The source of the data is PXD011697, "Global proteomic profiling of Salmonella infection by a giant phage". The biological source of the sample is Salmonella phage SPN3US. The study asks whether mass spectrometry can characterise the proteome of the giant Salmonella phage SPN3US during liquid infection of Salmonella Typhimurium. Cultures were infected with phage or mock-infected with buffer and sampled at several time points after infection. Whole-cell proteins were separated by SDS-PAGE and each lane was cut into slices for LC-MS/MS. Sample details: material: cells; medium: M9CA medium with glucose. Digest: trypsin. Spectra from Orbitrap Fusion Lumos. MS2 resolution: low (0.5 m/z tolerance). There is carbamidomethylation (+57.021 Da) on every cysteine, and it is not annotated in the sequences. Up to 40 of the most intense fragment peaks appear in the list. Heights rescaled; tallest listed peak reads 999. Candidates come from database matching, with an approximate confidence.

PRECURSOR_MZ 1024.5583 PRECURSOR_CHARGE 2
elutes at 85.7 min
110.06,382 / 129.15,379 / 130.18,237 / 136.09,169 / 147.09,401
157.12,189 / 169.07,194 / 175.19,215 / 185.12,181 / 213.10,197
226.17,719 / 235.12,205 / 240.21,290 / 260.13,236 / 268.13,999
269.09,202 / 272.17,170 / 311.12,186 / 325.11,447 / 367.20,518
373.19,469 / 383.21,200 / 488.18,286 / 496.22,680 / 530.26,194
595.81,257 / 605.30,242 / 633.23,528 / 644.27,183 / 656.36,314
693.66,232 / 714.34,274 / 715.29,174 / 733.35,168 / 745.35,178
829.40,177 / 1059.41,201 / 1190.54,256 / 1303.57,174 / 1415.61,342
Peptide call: [Delta:H(2)C(2)]-IQVEHPVTEMITGVDLIK - 90%
PTMs: an acetaldehyde adduct on the N-terminus
Monoisotopic mass: 2047.1024 Da
Precursor mass error: -0.2 ppm
Matched intensity: 61%
Bond coverage: 13 of 17
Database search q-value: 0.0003
Precursor neutral mass: 2047.102 Da
Assignments: 110.06 -> H immonium | 129.15 -> y1-H2O | 147.09 -> y1 | 240.21 -> a2 | 260.13 -> y2 | 268.13 -> b2 | 367.20 -> b3 | 373.19 -> y3 | 488.18 -> y4 | 496.22 -> b4 | 530.26 -> b9²⁺ | 595.81 -> b10²⁺ | 605.30 -> a5 | 633.23 -> b5 | 644.27 -> y6 | 745.35 -> y7 | 829.40 -> b7 | 1059.41 -> b9 | 1190.54 -> b10 | 1303.57 -> b11 | 1415.61 -> y13